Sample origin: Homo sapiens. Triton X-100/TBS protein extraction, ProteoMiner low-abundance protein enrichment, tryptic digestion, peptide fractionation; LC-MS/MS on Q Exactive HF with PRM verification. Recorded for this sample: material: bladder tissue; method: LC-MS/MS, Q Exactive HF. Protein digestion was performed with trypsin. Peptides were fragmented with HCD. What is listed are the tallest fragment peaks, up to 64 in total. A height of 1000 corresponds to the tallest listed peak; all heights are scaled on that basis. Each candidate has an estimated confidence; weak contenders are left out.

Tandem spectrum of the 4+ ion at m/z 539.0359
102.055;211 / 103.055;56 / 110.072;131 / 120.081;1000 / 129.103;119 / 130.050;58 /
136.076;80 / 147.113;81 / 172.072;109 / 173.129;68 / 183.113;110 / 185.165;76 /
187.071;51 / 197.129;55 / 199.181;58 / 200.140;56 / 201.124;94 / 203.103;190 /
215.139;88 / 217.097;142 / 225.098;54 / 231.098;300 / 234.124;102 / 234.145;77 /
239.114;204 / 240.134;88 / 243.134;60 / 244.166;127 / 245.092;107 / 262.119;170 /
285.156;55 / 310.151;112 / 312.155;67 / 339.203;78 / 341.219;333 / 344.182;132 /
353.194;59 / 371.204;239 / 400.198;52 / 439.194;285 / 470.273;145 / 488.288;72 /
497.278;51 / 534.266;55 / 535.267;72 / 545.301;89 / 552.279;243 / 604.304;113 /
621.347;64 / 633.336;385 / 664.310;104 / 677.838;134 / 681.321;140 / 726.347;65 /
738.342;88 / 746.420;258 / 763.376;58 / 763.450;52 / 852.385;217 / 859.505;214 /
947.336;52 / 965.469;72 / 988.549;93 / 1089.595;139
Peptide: THAELEGNLVTELIYVHSK [0.99]
Modified residues: none; Elemental formula: C96H153N25O31; Calculated mass: 2152.1164 Da; Precursor mass error: -0.9 ppm; Share of listed intensity explained: 60%; Backbone bonds with an ion: 17 of 18; Protein match: Phospholipase D1 (PLD1, Q13393); Protein positions: 880-898; Taxon: Homo sapiens
Identified fragments:
102.055;211 <Imm-E> / 103.055;56 <unassigned> / 110.072;131 <Imm-H> / 120.081;1000 <unassigned> / 129.103;119 <y1-H2O+> / 130.050;58 <unassigned> /
136.076;80 <Imm-Y> / 147.113;81 <y1+> / 172.072;109 <internal GN> / 173.129;68 <internal VT-CO> / 183.113;110 <internal VT-H2O> / 185.165;76 <unassigned> /
187.071;51 <internal EG> / 197.129;55 <unassigned> / 199.181;58 <unassigned> / 200.140;56 <unassigned> / 201.124;94 <internal VT> / 203.103;190 <internal TE-CO> /
215.139;88 <internal EL-CO> / 217.097;142 <unassigned> / 225.098;54 <internal HS> / 231.098;300 <internal TE> / 234.124;102 <unassigned> / 234.145;77 <y2+> /
239.114;204 <b2+> / 240.134;88 <unassigned> / 243.134;60 <internal EL> / 244.166;127 <unassigned> / 245.092;107 <unassigned> / 262.119;170 <unassigned> /
285.156;55 <internal GNL> / 310.151;112 <b3+> / 312.155;67 <unassigned> / 339.203;78 <unassigned> / 341.219;333 <unassigned> / 344.182;132 <internal TEL> /
353.194;59 <y3-H2O+> / 371.204;239 <y3+> / 400.198;52 <internal YVH> / 439.194;285 <b4+> / 470.273;145 <y4+> / 488.288;72 <unassigned> /
497.278;51 <unassigned> / 534.266;55 <b5-H2O+> / 535.267;72 <unassigned> / 545.301;89 <y9++> / 552.279;243 <b5+> / 604.304;113 <unassigned> /
621.347;64 <unassigned> / 633.336;385 <y5+> / 664.310;104 <unassigned> / 677.838;134 <unassigned> / 681.321;140 <b6+> / 726.347;65 <unassigned> /
738.342;88 <b7+> / 746.420;258 <y6+> / 763.376;58 <unassigned> / 763.450;52 <unassigned> / 852.385;217 <b8+> / 859.505;214 <y7+> /
947.336;52 <unassigned> / 965.469;72 <b9+> / 988.549;93 <y8+> / 1089.595;139 <y9+>